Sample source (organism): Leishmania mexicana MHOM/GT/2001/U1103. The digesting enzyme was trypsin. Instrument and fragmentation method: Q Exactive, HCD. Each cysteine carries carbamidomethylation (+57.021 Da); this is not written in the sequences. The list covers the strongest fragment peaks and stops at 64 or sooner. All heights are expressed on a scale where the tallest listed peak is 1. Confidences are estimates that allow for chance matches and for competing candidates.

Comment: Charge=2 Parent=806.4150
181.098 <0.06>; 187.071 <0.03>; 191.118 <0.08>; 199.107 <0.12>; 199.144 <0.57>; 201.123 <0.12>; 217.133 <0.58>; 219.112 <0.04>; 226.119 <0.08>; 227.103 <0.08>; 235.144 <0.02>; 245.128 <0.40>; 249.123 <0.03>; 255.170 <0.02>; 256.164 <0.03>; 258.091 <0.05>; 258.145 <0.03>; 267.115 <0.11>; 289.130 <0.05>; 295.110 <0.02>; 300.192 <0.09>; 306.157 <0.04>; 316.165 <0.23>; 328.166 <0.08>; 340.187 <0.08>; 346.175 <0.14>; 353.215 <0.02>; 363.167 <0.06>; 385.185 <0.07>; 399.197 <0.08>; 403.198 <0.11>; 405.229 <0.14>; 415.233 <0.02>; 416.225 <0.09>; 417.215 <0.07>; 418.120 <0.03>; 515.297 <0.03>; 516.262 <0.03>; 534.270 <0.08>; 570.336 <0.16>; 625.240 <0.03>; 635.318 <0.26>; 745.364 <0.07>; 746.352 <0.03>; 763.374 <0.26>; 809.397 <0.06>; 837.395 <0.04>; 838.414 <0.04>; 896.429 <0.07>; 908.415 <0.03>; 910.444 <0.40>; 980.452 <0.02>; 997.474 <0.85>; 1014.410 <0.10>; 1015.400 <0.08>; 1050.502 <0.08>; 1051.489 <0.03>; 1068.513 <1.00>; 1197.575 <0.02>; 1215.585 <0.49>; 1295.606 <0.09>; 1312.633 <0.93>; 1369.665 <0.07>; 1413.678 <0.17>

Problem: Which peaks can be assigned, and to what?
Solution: 181.10 (internal-TP-H2O); 191.12 (internal-FA-CO); 199.11 (internal-TP); 199.14 (b2); 201.12 (internal-VT); 217.13 (internal-PF-CO); 219.11 (internal-FA); 245.13 (internal-PF); 289.13 (y2-NH3); 300.19 (b3); 306.16 (y2); 316.17 (internal-PFA); 328.17 (internal-TPF-H2O); 346.18 (internal-TPF); 363.17 (internal-SFQ); 403.20 (internal-PFAS); 405.23 (y3); 417.22 (internal-TPFA); 516.26 (y4-H2O); 534.27 (y4); 635.32 (y5); 745.36 (y6-H2O); 746.35 (y6-NH3); 763.37 (y6); 910.44 (y7); 980.45 (y8-NH3); 997.47 (y8); 1050.50 (y9-H2O); 1051.49 (y9-NH3); 1068.51 (y9); 1197.58 (y10-H2O); 1215.59 (y10); 1295.61 (y11-NH3); 1312.63 (y11); 1413.68 (y12)

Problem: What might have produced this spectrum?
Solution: VVTPFASFQTEVMR
Estimated confidence: confident
Runners-up: none close

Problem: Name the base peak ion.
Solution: m/z 1068.513 corresponds to y9, i.e. the last 9 residues (ASFQTEVMR), charge 1+.

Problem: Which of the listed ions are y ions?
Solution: y2, y3, y4, y5, y6, y7, y8, y9, y10, y11 and y12.

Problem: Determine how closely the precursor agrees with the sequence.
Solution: The m/z calculates to 806.4136, so the error is +1.7 ppm.